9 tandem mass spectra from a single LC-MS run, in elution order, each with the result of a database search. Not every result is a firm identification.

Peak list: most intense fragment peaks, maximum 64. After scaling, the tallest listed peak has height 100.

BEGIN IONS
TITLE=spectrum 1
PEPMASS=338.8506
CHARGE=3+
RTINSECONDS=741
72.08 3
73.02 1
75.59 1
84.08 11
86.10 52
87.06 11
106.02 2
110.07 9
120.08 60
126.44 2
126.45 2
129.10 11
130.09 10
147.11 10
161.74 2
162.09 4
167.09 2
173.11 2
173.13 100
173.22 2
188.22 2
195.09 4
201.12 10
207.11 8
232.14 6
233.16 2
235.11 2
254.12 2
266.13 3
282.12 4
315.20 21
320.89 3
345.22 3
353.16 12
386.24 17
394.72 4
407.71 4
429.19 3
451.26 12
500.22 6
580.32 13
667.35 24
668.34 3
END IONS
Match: SLFSGHAPAK
Confidence in the match: 99%
Other contenders: none in contention
PTMs: none | Molecular formula: C46H71N13O13 | Protein's organism: Sordaria macrospora | Order not fixed by the main ion series: S1-L2, G5-H6, P8-A9
Fragment annotation:
mz,ion
84.08,Imm-K-NH3
86.10,Imm-L/I
110.07,Imm-H
120.08,Imm-F
129.10,y1-H2O+
130.09,y1-NH3+
147.11,y1+
167.09,int. GH-CO
173.13,a2+
195.09,int. GH
201.12,b2+
207.11,int. FS-CO
235.11,int. FS
266.13,int. GHA
282.12,int. SGH
315.20,y3+
353.16,int. SGHA
386.24,y4+
407.71,y8++
429.19,int. FSGH
580.32,y6+
667.35,y7+

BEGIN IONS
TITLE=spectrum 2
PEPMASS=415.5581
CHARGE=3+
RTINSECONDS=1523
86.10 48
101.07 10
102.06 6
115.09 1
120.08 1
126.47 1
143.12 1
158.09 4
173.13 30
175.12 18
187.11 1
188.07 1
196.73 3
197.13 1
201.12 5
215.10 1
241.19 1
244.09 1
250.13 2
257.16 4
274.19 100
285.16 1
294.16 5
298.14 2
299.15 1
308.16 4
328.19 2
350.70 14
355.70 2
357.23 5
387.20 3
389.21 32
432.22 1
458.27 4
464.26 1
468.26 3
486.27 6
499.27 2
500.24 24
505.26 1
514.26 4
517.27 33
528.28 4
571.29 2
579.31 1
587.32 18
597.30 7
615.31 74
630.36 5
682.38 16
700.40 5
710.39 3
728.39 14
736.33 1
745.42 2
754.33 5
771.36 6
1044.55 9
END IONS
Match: SLREELQDVR
Confidence in the match: 99%
Other contenders: none in contention
PTMs: none | Molecular formula: C51H89N17O19 | Protein's organism: Sordaria macrospora | Order not fixed by the main ion series: none
Fragment annotation:
mz,ion
86.10,Imm-L/I
101.07,Imm-Q
102.06,Imm-E
158.09,y1-NH3+
173.13,a2+
175.12,y1+
187.11,int. DV-CO
201.12,b2+
215.10,int. DV
244.09,int. QD
250.13,y4-H2O++
257.16,y2-NH3+
274.19,y2+
299.15,b5-H2O++
308.16,b5++
355.70,b6-H2O++
357.23,b3+
389.21,y3+
458.27,a4+
468.26,b4-H2O+
486.27,b4+
499.27,y4-H2O+
500.24,y4-NH3+
514.26,y8-NH3++
517.27,y4+
528.28,int. LREE
579.31,y9++
587.32,a5+
597.30,b5-H2O+
615.31,b5+
630.36,y5+
700.40,a6+
710.39,b6-H2O+
728.39,b6+
1044.55,y8+

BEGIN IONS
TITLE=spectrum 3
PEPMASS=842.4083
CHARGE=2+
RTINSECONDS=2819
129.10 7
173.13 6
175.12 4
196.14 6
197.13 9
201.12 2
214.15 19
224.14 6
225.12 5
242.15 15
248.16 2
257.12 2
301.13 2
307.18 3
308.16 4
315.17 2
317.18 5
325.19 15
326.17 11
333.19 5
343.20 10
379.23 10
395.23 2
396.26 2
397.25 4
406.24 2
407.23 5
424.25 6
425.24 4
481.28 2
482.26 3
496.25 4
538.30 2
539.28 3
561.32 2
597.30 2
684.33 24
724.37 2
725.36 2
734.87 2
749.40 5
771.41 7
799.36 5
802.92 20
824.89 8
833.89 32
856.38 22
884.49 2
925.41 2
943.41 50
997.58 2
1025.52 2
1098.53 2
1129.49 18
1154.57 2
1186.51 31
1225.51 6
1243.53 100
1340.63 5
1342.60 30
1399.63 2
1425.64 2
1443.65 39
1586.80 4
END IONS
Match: ESKGEEFQPAWFTK
Confidence in the match: 60%
Other contenders: none in contention
Fragment annotation:
mz,ion
129.10,y1-H2O+
248.16,y2+
395.23,y3+
725.36,y12-H2O++
749.40,y6+
833.89,parent-NH3++
Likely interfering peptide: QLTVGGWSGDSTYGTR (2+, m/z 842.90): y1+ 175.12, b2+ 242.15, y3+ 333.19, b3+ 343.20, y4+ 496.25, y5+ 597.30, y6+ 684.33, y7+ 799.36, y8+ 856.38, y9+ 943.41, y10+ 1129.49, y11+ 1186.51, y12+ 1243.53, y13+ 1342.60, y14+ 1443.65

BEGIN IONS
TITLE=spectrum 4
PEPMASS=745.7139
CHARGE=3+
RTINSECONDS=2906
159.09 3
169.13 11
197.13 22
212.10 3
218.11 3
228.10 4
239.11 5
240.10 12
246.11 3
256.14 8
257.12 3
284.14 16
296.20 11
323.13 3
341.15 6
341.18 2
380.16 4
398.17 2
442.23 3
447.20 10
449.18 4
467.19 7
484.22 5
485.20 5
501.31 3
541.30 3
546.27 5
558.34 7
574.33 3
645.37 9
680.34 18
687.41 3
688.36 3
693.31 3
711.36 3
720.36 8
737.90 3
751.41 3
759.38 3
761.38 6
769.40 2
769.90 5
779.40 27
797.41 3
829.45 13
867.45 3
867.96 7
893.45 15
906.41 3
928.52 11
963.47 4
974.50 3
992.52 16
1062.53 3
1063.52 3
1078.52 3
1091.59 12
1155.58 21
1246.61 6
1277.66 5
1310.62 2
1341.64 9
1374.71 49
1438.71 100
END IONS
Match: QQTGSPVVPWYVM(ox)TSGPTRK
Confidence in the match: 99%
Other contenders: none in contention
PTMs: oxidation on M13 | Molecular formula: C99H155N27O30S | Protein's organism: Sordaria macrospora | Order not fixed by the main ion series: T3-S5, P6-V7, M13-T14, P17-K20
Fragment annotation:
mz,ion
159.09,Imm-W
169.13,int. PV-CO
197.13,int. PV
228.10,int. TGS-H2O
239.11,b2-H2O+
240.10,b2-NH3+
246.11,int. TGS
256.14,int. PW-CO
257.12,b2+
284.14,int. PW
296.20,int. PVV
341.15,b3-NH3+
341.18,int. GSPV
398.17,b4-NH3+
447.20,int. PWY
484.22,b5-H2O+
485.20,b5-NH3+
501.31,y4+
546.27,int. VPWY
558.34,y5+
645.37,y6+
680.34,b7-H2O+
693.31,int. PWYVM(ox)
711.36,y12-NH3++
769.40,y13++
779.40,b8-H2O+
797.41,b8+
829.45,y8-CH4SO+
867.45,y15++
893.45,y8+
928.52,y9-CH4SO+
974.50,y9-H2O+
992.52,y9+
1062.53,b10-H2O+
1063.52,b10-NH3+
1091.59,y10-CH4SO+
1155.58,y10+
1277.66,y11-CH4SO+
1341.64,y11+
1374.71,y12-CH4SO+
1438.71,y12+

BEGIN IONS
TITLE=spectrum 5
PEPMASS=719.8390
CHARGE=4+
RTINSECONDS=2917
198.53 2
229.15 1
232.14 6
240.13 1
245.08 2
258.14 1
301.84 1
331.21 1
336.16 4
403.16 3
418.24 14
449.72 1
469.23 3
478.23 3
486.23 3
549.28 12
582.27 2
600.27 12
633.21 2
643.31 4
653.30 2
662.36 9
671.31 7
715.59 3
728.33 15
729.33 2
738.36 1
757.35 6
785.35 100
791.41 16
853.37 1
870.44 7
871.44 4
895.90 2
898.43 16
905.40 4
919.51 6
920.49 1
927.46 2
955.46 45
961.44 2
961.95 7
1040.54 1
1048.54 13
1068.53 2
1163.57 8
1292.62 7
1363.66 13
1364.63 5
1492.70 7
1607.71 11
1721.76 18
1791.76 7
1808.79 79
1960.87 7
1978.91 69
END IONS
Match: REAEGGAGGLGLSNDEAEDEKELMSVGR
Confidence in the match: 99%
Other contenders: none in contention
PTMs: none | Molecular formula: C115H190N36O48S | Protein's organism: Sordaria macrospora | Order not fixed by the main ion series: R1-E4, G27-R28
Fragment annotation:
mz,ion
232.14,y2+
240.13,int. EK-H2O
245.08,int. DE
258.14,int. EK
331.21,y3+
336.16,b7++
418.24,y4+
449.72,b10++
469.23,b11-H2O++
478.23,b11++
486.23,b4+
549.28,y5+
582.27,b6-H2O+
600.27,b6+
643.31,a7+
653.30,b7-H2O+
662.36,y6+
671.31,b7+
715.59,parent-NH3++++
728.33,b8+
757.35,b16++
785.35,b9+
791.41,y7+
870.44,a10+
895.90,y16-H2O++
898.43,b10+
919.51,y8+
927.46,a11+
955.46,b11+
961.44,y17++
1040.54,a12+
1048.54,y9+
1068.53,b12+
1163.57,y10+
1292.62,y11+
1363.66,y12+
1492.70,y13+
1607.71,y14+
1721.76,y15+
1791.76,y16-NH3+
1808.79,y16+
1960.87,y18-H2O+
1978.91,y18+

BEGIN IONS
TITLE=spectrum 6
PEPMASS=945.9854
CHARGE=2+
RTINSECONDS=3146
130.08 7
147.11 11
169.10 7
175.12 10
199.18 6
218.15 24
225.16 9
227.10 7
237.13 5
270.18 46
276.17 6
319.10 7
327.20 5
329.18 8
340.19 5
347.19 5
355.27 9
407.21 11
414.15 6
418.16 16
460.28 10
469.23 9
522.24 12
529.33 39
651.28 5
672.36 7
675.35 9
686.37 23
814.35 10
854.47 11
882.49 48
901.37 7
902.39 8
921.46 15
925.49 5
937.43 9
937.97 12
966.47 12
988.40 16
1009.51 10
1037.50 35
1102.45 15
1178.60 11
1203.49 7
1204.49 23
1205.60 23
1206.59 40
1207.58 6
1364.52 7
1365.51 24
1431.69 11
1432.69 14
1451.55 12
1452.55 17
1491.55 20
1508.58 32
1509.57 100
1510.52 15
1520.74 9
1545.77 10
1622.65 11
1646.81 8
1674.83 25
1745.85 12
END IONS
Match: RFELEYQAPAPELEAK
Confidence in the match: 99%
Other contenders: none in contention
PTMs: none | Molecular formula: C86H131N21O27 | Protein's organism: Sordaria macrospora | Order not fixed by the main ion series: R1-E5, Y6-Q7, P9-A10, P11-E12
Fragment annotation:
mz,ion
130.08,y1-NH3+
147.11,y1+
218.15,y2+
329.18,y3-H2O+
347.19,y3+
460.28,y4+
675.35,b5+
686.37,y6+
854.47,y8+
925.49,y9+
966.47,b7+
1009.51,a8+
1037.50,b8+
1205.60,b10+
1431.69,b12+
1432.69,b12+ 13C

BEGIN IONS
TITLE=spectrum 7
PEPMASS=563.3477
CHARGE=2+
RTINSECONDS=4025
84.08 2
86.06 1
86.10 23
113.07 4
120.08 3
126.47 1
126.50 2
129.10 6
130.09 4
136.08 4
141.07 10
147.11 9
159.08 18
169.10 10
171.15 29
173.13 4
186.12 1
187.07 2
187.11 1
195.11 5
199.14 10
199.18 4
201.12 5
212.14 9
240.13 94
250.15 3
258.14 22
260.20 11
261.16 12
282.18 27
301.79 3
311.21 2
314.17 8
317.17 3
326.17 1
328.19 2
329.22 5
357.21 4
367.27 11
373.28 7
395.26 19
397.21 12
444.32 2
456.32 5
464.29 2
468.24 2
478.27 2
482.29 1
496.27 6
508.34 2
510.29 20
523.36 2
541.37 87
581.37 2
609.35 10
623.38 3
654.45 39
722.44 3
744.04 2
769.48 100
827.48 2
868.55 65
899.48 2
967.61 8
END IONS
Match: GTVVDIPALIK
Confidence in the match: 99%
Other contenders: none in contention
PTMs: none | Molecular formula: C52H92N12O15 | Protein's organism: Sordaria macrospora | Order not fixed by the main ion series: G1-T2
Fragment annotation:
mz,ion
84.08,Imm-K-NH3
86.10,Imm-L/I
129.10,y1-H2O+
130.09,y1-NH3+
141.07,b2-H2O+
147.11,y1+
159.08,b2+
169.10,int. PA
171.15,int. VV-CO
173.13,int. TV-CO
199.14,int. VV
201.12,int. TV
240.13,b3-H2O+
258.14,b3+
260.20,y2+
282.18,int. IPA
314.17,int. VVD
326.17,int. DIP
328.19,int. VDI
329.22,a4+
357.21,b4+
373.28,y3+
395.26,int. IPAL
397.21,int. DIPA
444.32,y4+
541.37,y5+
654.45,y6+
769.48,y7+
868.55,y8+

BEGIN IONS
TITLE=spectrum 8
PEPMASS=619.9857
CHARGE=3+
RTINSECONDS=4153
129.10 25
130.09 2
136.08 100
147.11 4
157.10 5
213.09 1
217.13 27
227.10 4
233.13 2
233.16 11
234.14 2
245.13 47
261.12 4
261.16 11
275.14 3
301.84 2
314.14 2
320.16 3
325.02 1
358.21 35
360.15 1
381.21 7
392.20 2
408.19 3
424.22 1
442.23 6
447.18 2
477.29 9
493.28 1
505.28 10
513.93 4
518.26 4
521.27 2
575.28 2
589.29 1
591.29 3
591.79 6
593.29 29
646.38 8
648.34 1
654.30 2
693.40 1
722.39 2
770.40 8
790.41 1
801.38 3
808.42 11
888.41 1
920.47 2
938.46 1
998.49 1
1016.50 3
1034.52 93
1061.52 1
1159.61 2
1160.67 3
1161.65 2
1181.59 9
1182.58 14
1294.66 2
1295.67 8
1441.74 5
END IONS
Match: GVYPFLFPESKPDFSK
Confidence in the match: 99%
Other contenders: none in contention
PTMs: none | Molecular formula: C91H128N18O24 | Protein's organism: Sordaria macrospora | Order not fixed by the main ion series: G1-V2, P8-E9, S10-K11, P12-D13
Fragment annotation:
mz,ion
130.09,y1-NH3+
136.08,Imm-Y
147.11,y1+
157.10,b2+
213.09,int. PD
217.13,int. PF-CO
227.10,int. PE
233.13,int. YP-CO
233.16,int. FL-CO
234.14,y2+
245.13,int. PF
261.12,int. YP
261.16,int. FL
314.14,int. PES
320.16,b3+
358.21,int. PFL
360.15,int. PDF
381.21,y3+
408.19,int. YPF
442.23,int. PESK
505.28,int. PFLF
575.28,y5-H2O+
591.29,y10++
593.29,y5+
790.41,y7-H2O+
808.42,y7+
1016.50,y9-H2O+
1034.52,y9+
1181.59,y10+
1294.66,y11+
1441.74,y12+

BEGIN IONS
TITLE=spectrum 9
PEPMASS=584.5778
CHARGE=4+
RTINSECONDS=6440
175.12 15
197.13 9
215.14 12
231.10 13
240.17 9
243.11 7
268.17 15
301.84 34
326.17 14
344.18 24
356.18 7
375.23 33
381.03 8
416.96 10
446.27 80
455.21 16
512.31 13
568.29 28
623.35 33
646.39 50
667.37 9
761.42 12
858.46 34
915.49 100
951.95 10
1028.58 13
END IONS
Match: ELTELVPGILNQLGPDSLASLR
Confidence in the match: 90%
Other contenders: none in contention
PTMs: none | Molecular formula: C103H175N27O34 | Protein's organism: Sordaria macrospora | Order not fixed by the main ion series: E1-T3, E4-Q12, S17-L18, S20-L21
Fragment annotation:
mz,ion
175.12,y1+
197.13,int. VP
215.14,a2+
231.10,int. TE
243.11,int. NQ
268.17,int. PGI
326.17,b3-H2O+
344.18,b3+
375.23,y3+
446.27,y4+
455.21,b4-H2O+
568.29,b5-H2O+
623.35,int. PGILNQ
646.39,y6+
667.37,b6-H2O+
761.42,y7+
858.46,y8+
915.49,y9+
1028.58,y10+

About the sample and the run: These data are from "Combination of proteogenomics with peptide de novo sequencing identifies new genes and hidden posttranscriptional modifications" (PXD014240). Sampled organism(s): Sordaria macrospora. Sample conditions: strain: R19027 (wild type); genotype: wild type; genome: PRJNA391581; material: mycelium; time: 7 days; medium: BMM liquid medium; method: trypsin digestion, pH 8. Digestion of the proteins employed trypsin.